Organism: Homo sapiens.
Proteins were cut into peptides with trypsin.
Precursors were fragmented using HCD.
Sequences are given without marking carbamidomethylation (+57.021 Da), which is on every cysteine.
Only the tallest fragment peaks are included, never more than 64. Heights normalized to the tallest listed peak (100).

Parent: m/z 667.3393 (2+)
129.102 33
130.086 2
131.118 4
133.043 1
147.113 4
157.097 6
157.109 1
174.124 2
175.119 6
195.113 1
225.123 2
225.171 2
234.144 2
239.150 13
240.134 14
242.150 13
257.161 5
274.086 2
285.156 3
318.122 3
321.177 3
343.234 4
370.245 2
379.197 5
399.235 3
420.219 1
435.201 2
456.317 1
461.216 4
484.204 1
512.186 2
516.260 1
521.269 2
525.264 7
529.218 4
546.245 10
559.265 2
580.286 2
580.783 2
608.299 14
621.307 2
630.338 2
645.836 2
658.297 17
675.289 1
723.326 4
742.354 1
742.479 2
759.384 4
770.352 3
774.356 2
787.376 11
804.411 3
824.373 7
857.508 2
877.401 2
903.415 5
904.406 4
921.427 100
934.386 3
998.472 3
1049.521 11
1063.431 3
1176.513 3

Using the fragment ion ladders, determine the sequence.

The neutral mass is 1332.664 Da for the 2+ precursor at m/z 667.3393.

y ions: C-terminus first, starting mass water plus a proton (19.018):
y1 175.119: +156.101 = R
y ion 420.219: +245.100 = a gap that could be M + N
y ion 521.269: +101.050 = T
y ion 608.299: +87.030 = S
y ion 723.326: +115.027 = D
y ion 824.373: +101.047 = T
y ion 921.427: +97.054 = P
y ion 1049.521: +128.094 = K
Remainder from the last y ion to MH+: 284.15 = a gap that could be Q + R

In the b series, reading runs from the N-terminus and begins at a proton (1.007):
b ion 157.097: +156.090 = a gap that could be R, or G + V
b ion 285.156: +128.059 = Q

Partial sequence: <156.090>QKPTDST<245.100>R.

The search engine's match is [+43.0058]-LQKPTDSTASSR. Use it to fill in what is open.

156.090 = [+43.0058]-L (calculated 156.090)
245.100 = ASS (calculated 245.101)
The peptide's calculated mass is 1332.663 Da.

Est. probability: 99%
Matched peaks: 129.102: a1, 157.097: b1, 157.109: y1-H2O, 175.119: y1, 257.161: a2, 285.156: b2, 420.219: y4, 461.216: y9^2, 516.260: y10-H2O^2, 521.269: y5, 525.264: y10^2, 580.286: b11^2, 580.783: y11-NH3^2, 608.299: y6, 723.326: y7, 824.373: y8, 903.415: y9-H2O, 904.406: y9-NH3, 921.427: y9, 1049.521: y10